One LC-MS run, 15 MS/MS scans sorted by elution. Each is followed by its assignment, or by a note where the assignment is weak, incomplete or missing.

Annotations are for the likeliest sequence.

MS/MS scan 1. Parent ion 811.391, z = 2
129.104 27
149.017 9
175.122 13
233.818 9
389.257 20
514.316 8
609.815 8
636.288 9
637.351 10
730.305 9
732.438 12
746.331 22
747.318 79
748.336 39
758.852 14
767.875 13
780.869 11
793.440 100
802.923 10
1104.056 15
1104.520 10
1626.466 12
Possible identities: unknown
Observed mass: 1620.767 Da

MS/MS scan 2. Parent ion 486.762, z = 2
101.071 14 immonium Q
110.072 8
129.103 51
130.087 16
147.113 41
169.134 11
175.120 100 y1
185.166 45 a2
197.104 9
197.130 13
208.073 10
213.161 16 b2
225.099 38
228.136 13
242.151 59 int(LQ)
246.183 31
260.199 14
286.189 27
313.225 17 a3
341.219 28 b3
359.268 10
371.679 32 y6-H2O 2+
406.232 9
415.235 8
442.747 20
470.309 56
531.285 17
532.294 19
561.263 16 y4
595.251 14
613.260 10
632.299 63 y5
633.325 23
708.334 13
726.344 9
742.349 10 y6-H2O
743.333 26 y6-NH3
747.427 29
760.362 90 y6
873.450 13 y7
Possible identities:
  VLQAEQER: 0.95
Modifications: none | Molecular formula: C40H69N13O15 | Backbone bonds with an ion: 5 of 7 | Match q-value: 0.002 | Source protein: Peptide chain release factor 1 (prfA, Q727E1) | Position in protein: 275-282 | Observed mass: 971.509 Da
Likely also present: SHDATTLVK/2 at m/z 486.26, with y1 147.11, b2 225.10, y2 246.18, y3 359.27, b6 613.26, b7 726.34, y7 747.43

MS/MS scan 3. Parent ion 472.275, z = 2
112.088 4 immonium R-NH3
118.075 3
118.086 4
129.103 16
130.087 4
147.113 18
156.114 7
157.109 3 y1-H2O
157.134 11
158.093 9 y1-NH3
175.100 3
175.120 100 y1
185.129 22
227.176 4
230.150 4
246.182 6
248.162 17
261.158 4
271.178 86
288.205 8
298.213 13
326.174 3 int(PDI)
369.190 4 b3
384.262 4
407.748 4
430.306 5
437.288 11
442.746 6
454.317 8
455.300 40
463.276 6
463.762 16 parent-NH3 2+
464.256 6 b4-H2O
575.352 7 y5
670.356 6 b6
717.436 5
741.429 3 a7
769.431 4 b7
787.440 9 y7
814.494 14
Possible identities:
  RPDISTVR: 0.55
Observed mass: 942.535 Da

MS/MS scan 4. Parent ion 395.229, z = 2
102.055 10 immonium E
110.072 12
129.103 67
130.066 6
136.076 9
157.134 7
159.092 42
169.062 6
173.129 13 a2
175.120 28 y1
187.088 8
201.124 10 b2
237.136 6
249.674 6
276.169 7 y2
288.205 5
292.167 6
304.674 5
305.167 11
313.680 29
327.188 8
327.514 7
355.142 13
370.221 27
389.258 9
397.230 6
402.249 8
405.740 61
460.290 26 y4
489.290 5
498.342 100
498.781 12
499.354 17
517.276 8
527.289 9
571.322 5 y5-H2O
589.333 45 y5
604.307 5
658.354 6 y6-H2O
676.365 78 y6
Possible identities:
  LSEALTR: 0.95
Modifications: none | Molecular formula: C33H60N10O12 | Backbone bonds with an ion: 5 of 6 | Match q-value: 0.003 | Source protein: Conserved domain protein (DVU_0912, Q72DL7) | Position in protein: 182-188 | Observed mass: 788.443 Da

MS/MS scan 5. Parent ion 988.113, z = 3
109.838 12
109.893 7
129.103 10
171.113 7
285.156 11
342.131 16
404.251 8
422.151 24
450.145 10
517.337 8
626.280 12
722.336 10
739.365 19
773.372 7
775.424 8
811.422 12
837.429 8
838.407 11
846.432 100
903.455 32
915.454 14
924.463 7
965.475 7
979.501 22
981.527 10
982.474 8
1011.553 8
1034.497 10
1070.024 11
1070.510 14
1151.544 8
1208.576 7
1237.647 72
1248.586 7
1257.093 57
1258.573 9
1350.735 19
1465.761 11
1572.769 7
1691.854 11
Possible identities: not identified
Observed mass: 2961.317 Da
Several fragments fit a peptide of similar m/z: GLNPEDLPEHVEELKEK/2 at m/z 988.51, with b2 171.11, b3 285.16, y3 404.25, y4 517.34, b6 626.28, b7 739.37, y6 775.42, y8 1011.55, y10 1237.65, y11 1350.74, y12 1465.76, y14 1691.85

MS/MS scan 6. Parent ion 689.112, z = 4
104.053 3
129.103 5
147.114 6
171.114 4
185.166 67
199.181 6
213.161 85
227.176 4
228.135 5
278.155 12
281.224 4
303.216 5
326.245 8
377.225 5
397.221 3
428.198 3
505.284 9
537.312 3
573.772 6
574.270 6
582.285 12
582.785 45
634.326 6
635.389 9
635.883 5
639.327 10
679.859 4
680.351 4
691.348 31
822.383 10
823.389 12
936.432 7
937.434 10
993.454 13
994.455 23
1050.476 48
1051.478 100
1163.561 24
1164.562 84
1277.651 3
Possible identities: no confident match
Observed mass: 2752.419 Da
Several fragments fit a peptide of similar m/z: VLLGGNMGEGAVMK/2 at m/z 688.36, with y1 147.11, b2 213.16, y2 278.16, b3 326.25, y3 377.23, y5 505.28, y6 634.33, y7 691.35, y8 822.38, y9 936.43, y10 993.45, y11 1050.48, y12 1163.56

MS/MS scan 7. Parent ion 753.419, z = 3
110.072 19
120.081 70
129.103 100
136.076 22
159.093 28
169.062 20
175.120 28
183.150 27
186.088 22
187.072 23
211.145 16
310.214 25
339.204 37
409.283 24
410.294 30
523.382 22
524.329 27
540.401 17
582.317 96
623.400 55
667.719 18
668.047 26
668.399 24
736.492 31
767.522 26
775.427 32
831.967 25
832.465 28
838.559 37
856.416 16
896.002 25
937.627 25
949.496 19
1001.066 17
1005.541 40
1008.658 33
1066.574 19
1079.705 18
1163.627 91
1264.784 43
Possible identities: not identified
Observed mass: 2257.235 Da

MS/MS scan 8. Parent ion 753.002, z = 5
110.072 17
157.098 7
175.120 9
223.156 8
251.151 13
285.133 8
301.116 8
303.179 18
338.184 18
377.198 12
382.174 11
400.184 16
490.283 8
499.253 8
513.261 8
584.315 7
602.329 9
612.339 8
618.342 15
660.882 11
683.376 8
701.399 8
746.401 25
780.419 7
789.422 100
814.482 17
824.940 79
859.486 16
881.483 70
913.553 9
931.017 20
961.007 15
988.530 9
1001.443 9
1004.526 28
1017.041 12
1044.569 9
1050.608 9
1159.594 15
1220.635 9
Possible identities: no peptide assigned
Observed mass: 3759.974 Da
Several fragments fit a peptide of similar m/z: EAVEVSEQEVDGQLQQLAMR/3 at m/z 753.70, with y1 175.12, y3 377.20, y4 490.28, y5 618.34, y6 746.40, y7 859.49, b9 1001.44, y9 1044.57, y10 1159.59

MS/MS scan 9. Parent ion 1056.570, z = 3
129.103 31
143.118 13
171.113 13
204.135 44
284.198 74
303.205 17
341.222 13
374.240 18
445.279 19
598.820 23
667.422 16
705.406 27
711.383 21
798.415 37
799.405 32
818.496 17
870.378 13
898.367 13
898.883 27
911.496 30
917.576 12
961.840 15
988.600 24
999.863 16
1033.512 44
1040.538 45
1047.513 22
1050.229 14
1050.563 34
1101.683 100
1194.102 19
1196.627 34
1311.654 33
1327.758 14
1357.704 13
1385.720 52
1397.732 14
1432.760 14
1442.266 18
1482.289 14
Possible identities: none found
Observed mass: 3166.688 Da
Several fragments fit a peptide of similar m/z: GLILGGGVIHAIPELEGTQDGVELSHEAAVGK/3 at m/z 1056.24, with b2 171.11, y2 204.14, b3 284.20, y3 303.21, y4 374.24, y5 445.28, y7 711.38, y8 798.42, y9 911.50, b11 988.60, y10 1040.54, b12 1101.68, y12 1196.63, y13 1311.65

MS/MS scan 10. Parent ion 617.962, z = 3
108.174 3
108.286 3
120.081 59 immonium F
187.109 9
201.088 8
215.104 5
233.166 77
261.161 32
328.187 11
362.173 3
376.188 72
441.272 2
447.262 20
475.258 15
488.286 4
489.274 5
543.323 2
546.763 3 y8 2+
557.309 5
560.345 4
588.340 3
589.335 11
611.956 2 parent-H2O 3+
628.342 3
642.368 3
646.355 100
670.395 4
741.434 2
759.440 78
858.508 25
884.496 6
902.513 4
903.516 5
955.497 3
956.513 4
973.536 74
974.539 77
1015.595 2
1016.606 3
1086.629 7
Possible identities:
  QFNGEAIHFEDLFER: 0.55
Observed mass: 1850.864 Da
Likely also present: FLDVLGTRIEA/2 at m/z 617.35, with b2 261.16, b3 376.19, b4 475.26, y4 488.29, b5 588.34, y5 589.34, y6 646.36, y7 759.44, y8 858.51, b8 902.51, y9 973.54, b9 1015.60

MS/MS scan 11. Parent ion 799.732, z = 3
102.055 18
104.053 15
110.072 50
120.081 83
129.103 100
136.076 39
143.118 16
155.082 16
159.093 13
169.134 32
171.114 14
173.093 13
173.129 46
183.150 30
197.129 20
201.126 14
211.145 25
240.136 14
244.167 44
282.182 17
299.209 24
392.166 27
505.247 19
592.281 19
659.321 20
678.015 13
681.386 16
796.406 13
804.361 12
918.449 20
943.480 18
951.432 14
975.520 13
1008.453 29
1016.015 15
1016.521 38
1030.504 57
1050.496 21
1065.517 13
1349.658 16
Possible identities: no peptide assigned
Observed mass: 2396.174 Da

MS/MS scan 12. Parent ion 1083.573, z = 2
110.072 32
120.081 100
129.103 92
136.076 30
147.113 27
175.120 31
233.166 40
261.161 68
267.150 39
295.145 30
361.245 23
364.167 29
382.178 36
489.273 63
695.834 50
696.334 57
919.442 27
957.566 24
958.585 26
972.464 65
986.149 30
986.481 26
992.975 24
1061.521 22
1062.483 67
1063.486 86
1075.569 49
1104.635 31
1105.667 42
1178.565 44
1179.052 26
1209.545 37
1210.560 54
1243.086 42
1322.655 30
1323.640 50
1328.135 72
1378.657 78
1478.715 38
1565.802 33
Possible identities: unknown
Observed mass: 2165.131 Da

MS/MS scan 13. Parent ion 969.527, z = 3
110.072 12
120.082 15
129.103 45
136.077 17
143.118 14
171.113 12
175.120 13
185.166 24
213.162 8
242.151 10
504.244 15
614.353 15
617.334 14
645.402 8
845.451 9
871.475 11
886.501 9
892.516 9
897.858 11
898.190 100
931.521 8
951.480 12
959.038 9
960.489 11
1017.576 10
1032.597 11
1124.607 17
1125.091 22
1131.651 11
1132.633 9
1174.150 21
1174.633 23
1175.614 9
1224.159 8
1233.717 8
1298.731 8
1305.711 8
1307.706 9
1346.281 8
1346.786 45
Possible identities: unidentified
Observed mass: 2905.559 Da

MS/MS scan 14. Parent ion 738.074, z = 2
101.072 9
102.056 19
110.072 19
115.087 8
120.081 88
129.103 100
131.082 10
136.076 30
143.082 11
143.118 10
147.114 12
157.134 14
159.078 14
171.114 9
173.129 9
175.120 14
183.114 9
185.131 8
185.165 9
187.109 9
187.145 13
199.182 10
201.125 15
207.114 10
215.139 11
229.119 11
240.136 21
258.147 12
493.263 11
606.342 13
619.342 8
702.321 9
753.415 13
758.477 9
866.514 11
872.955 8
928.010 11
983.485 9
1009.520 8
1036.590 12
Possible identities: no confident match
Observed mass: 1474.133 Da

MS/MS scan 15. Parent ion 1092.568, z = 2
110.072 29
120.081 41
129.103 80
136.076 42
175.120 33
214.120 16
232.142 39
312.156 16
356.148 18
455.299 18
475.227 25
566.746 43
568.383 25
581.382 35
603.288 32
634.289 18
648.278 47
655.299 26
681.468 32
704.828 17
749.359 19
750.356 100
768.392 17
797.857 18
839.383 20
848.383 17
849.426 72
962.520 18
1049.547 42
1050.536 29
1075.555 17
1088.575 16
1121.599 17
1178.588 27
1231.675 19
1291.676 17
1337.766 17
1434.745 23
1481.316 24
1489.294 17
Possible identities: no confident match
Observed mass: 2183.121 Da
Several fragments fit a peptide of similar m/z: LKNVIIGPSGENIYPEEVEAIIHQSPFVLESLVFQQDGR/4 at m/z 1092.08, with y1 175.12, y2 232.14, b4 455.30, y4 475.23, b5 568.38, y5 603.29, b6 681.47, y6 750.36, y7 849.43, y10 1178.59

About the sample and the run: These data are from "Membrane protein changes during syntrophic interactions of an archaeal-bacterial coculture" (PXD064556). The study's record names Nitratidesulfovibrio vulgaris str. Hildenborough and Methanococcus maripaludis S2. Recorded for this sample: material: whole cells; medium: CCMA medium, anaerobic, 37 °C; time: stationary phase. The protease here was trypsin. Mass spectrometer Orbitrap Exploris 480, fragmentation HCD.